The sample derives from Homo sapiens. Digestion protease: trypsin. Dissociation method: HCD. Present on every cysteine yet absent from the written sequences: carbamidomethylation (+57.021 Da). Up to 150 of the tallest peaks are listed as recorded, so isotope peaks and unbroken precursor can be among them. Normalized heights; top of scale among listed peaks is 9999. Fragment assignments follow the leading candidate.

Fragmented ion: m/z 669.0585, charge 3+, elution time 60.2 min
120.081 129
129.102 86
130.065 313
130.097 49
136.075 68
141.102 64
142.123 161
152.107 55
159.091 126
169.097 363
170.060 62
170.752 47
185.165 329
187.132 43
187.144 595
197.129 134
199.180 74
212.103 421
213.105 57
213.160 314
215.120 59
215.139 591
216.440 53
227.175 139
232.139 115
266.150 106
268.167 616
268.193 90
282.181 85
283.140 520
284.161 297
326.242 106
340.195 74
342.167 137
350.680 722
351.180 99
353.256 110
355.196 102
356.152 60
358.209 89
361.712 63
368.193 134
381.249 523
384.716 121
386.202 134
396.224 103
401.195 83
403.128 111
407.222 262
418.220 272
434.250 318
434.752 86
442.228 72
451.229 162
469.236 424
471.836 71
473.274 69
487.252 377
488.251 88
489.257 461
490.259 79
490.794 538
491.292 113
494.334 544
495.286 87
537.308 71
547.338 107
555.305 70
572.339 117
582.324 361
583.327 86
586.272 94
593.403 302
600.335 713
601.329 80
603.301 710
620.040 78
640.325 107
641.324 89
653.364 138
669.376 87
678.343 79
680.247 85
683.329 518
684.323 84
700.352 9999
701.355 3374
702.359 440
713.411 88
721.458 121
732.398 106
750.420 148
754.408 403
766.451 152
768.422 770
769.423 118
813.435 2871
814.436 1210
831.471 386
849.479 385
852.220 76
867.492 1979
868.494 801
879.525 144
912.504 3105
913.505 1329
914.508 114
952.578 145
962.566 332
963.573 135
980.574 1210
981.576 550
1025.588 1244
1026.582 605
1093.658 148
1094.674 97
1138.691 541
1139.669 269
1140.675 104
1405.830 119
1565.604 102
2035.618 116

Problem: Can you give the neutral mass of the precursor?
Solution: Multiplying (m/z − 1.00728) by 3 gives a neutral mass of 2004.154 Da.

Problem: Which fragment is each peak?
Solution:
| m/z | ion |
|---|---|
| 141.10 | PA-CO internal |
| 159.09 | imm W |
| 169.10 | PA internal |
| 185.17 | VL-CO internal |
| 187.14 | a2+ |
| 197.13 | b2-H2O+ |
| 199.18 | LL-CO internal |
| 212.10 | PN internal |
| 213.11 | PN internal iso1 |
| 213.16 | VL internal |
| 215.14 | b2+ |
| 227.18 | LL internal |
| 232.14 | y2+ |
| 268.17 | GLP internal |
| 282.18 | LPA internal |
| 283.14 | PNA internal |
| 284.16 | b3-H2O+ |
| 326.24 | VLL internal |
| 342.17 | y6-NH3++ |
| 350.68 | y6++ |
| 351.18 | y6++ iso1 |
| 355.20 | b4-H2O+ |
| 381.25 | LPAV internal |
| 396.22 | IPNA internal |
| 401.20 | y3-NH3+ |
| 407.22 | y7++ |
| 418.22 | y3+ |
| 469.24 | b6-H2O+ |
| 487.25 | b6+ |
| 488.25 | b6+ iso1 |
| 489.26 | y4+ |
| 490.26 | y4+ iso1 |
| 494.33 | PAVLL internal |
| 572.34 | a7+ |
| 582.32 | b7-H2O+ |
| 583.33 | b7-H2O+ iso1 |
| 586.27 | y5-NH3+ |
| 593.40 | PAVLLV internal |
| 600.34 | b7+ |
| 603.30 | y5+ |
| 683.33 | y6-NH3+ |
| 700.35 | y6+ |
| 701.36 | y6+ iso1 |
| 702.36 | y6+ iso2 |
| 750.42 | b9-H2O+ |
| 768.42 | b9+ |
| 769.42 | b9+ iso1 |
| 813.44 | y7+ |
| 814.44 | y7+ iso1 |
| 849.48 | b10-H2O+ |
| 867.49 | b10+ |
| 868.49 | b10+ iso1 |
| 912.50 | y8+ |
| 913.51 | y8+ iso1 |
| 914.51 | y8+ iso2 |
| 952.58 | a11+ |
| 962.57 | b11-H2O+ |
| 963.57 | b11-H2O+ iso1 |
| 980.57 | b11+ |
| 981.58 | b11+ iso1 |
| 1025.59 | y9+ |
| 1093.66 | b12+ |
| 1405.83 | y13+ |

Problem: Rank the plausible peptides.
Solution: ITSAGGLPAVLLVIPNAWGR
Match probability: 0.99

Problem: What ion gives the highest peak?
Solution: The signal at m/z 700.352 is annotated y6+: the last 6 residues (PNAWGR), charge 1+.

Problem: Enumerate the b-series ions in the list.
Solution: b2, b6, b7, b9, b10, b11 and b12.